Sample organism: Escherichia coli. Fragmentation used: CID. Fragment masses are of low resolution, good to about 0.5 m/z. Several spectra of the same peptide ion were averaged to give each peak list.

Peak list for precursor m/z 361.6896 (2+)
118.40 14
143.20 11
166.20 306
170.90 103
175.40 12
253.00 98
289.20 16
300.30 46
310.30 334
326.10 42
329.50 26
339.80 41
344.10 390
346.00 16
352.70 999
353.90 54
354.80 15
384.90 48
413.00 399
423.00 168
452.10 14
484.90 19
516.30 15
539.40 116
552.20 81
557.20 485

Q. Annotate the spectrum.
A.
352.70  precursor-H2O++
557.20  b6
413.00  b4
310.30  y3
166.20  y1
423.00  y4
539.40  b6-H2O
170.90  b2
253.00  y2
552.20  y5
300.30  b3

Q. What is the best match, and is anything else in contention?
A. AVEIGSF - very high, 98%

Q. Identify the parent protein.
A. Tryptophanase (tnaA, P0A853), residues 393 to 399.

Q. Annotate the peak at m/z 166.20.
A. The peak at m/z 166.20 is assigned to y1, which represents the last residue (F), charge 1+.

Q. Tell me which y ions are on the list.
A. y1, y2, y3, y4 and y5.

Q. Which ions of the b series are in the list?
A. b2, b3, b4 and b6.